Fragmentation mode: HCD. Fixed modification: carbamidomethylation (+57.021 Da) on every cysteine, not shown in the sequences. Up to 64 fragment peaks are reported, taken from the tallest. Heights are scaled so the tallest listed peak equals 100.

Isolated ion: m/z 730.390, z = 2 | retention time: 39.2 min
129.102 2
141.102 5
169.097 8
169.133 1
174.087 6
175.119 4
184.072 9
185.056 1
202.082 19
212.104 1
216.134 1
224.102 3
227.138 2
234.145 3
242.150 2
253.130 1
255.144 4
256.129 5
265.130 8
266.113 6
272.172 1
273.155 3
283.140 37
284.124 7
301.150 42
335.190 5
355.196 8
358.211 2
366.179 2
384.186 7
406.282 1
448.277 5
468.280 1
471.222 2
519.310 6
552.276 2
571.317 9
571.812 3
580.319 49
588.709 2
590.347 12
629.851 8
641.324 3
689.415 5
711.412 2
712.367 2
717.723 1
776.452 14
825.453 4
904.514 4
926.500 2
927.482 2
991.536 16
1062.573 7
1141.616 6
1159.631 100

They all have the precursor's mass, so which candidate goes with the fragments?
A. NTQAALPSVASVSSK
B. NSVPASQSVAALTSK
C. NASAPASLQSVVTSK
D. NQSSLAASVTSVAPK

B: NSVPASQSVAALTSK. Matched b and y ions: 1 for A, 15 for B, 3 for C and 0 for D.

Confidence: 0.99
Peak identities: [(129.102, "y1-H2O+"), (141.102, "internal-PA-CO"), (169.097, "internal-PA"), (174.087, "a2+"), (184.072, "b2-H2O+"), (185.056, "b2-NH3+"), (202.082, "b2+"), (216.134, "y2-H2O+"), (234.145, "y2+"), (242.150, "internal-VAA"), (256.129, "internal-PAS"), (273.155, "a3+"), (283.140, "b3-H2O+"), (284.124, "b3-NH3+"), (301.150, "b3+"), (335.190, "y3+"), (355.196, "internal-SVPA"), (384.186, "internal-PASQ"), (448.277, "y4+"), (471.222, "internal-PASQS"), (519.310, "y5+"), (571.317, "y12-H2O++"), (571.812, "y12-NH3++"), (580.319, "y12++"), (590.347, "y6+"), (629.851, "y13++"), (689.415, "y7+"), (776.452, "y8+"), (904.514, "y9+"), (991.536, "y10+"), (1062.573, "y11+"), (1141.616, "y12-H2O+"), (1159.631, "y12+")]